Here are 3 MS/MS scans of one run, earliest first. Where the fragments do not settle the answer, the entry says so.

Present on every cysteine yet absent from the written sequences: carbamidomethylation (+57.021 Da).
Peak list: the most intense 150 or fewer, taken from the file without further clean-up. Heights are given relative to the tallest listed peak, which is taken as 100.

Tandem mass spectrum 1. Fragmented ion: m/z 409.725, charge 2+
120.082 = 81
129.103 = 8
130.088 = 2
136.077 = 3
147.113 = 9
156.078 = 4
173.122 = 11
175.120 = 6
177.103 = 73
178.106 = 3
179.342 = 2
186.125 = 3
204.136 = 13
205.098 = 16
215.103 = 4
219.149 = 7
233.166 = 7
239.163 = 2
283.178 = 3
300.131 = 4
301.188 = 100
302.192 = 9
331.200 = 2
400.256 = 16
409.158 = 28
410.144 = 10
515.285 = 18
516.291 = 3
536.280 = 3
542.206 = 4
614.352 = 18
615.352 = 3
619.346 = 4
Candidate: GFVDVPGK
Confidence: confident, 99%
Alternative assignments: none in contention
PTMs: none
Cleavages seen: 6 of 7
Residues the ladder does not order: G1-F2
Fragment assignments:
301.188	y3
120.082	F immonium
177.103	a2
614.352	y6
515.285	y5
205.098	b2
400.256	y4
204.136	y2
302.192	y3+i
147.113	y1
129.103	y1-H2O
215.103	internal VD
283.178	y3-H2O
178.106	a2+i
186.125	y2-H2O
615.352	y6+i
516.291	y5+i
130.088	y1-NH3

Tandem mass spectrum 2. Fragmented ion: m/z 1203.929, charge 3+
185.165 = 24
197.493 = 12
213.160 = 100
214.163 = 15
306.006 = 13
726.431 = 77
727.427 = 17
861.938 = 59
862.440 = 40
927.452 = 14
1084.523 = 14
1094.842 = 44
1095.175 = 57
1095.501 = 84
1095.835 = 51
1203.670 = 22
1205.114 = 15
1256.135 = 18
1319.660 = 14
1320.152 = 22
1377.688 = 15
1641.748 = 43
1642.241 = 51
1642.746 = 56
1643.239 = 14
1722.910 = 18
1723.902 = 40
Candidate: IVIPGDEMDGATQLWQMPQGGIDKGEDPAQAALR isolated at M+2
Confidence: tentative, 60%
Alternative assignments: none in contention
Fragment assignments:
213.160	b2
1095.501	y31^3+2i
726.431	y7
861.938	y17^2
1095.175	y31^3+i
1642.746	y31^2+2i
1642.241	y31^2+i
1095.835	y31^3+3i
1094.842	y31^3
1641.748	y31^2
862.440	y17^2+i
1723.902	y17+i
185.165	a2
1320.152	b25^2+i
1722.910	y17
214.163	b2+i
1643.239	y31^2+3i
927.452	y18^2
1084.523	y20^2
1319.660	b25^2

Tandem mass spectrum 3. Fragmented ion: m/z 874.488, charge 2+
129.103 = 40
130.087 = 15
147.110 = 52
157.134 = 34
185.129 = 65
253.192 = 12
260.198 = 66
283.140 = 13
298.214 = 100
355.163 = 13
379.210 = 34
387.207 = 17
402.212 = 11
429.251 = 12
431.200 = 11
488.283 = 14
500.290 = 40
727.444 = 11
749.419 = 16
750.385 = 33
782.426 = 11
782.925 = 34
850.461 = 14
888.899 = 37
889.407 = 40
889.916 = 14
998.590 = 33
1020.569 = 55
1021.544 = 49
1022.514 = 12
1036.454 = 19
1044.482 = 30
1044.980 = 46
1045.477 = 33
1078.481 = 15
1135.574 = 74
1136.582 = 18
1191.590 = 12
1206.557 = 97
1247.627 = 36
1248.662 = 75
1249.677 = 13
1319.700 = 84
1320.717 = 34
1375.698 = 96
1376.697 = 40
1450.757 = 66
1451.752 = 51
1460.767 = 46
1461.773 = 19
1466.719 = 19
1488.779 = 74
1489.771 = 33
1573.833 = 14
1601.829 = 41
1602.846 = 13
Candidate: ALIMALDGLTPEQILK plus a sodium ion in place of a proton (+21.982 Da), site not determined
Confidence: fairly confident, 90%
Alternative assignments: none in contention
Fragment assignments:
298.214	b3
1375.698	b13
1319.700	y12
1248.662	y11
1488.779	b14
1450.757	y13
260.198	y2
185.129	b2
147.110	y1
1451.752	y13+i
1021.544	b10
1601.829	b15
500.290	b5
1376.697	b13+i
129.103	y1-H2O
1247.627	b12
157.134	a2
998.590	y9
1489.771	b14+i
750.385	b7
130.087	y1-NH3
355.163	internal PEQ
429.251	b4
727.444	y6
782.426	y14^2

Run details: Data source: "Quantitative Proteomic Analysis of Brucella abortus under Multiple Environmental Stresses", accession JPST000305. Organism: Brucella abortus. Experimental condition: strain: 104-M; material: cells. The protease used was trypsin. Run on Q Exactive.